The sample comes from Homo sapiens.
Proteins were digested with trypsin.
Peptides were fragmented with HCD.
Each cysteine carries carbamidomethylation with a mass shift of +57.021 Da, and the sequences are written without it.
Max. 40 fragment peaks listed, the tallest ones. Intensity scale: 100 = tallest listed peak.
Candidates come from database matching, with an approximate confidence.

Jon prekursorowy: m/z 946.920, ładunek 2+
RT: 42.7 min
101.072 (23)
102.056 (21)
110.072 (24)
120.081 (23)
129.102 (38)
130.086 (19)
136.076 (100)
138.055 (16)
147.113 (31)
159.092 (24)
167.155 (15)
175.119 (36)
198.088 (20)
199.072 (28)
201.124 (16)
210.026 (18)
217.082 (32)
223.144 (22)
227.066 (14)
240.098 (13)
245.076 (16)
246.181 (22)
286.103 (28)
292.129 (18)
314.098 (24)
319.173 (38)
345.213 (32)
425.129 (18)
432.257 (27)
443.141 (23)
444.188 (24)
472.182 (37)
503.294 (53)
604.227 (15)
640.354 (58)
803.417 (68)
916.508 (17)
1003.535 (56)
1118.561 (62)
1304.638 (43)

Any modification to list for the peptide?
No, none.

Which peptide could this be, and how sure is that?
EDSEQWDSIYHALGSR
Conf.: firm, 99%

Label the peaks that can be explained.
101.072 imm Q; 102.056 a1; 110.072 imm H; 136.076 imm Y; 159.092 imm W; 175.119 y1; 201.124 internal-SI; 217.082 a2; 227.066 b2-H2O; 245.076 b2; 314.098 b3-H2O; 319.173 y3; 432.257 y4; 443.141 b4-H2O; 444.188 internal-EQW; 503.294 y5; 640.354 y6; 803.417 y7; 916.508 y8; 1003.535 y9; 1118.561 y10; 1304.638 y11

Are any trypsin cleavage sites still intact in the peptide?
There are none.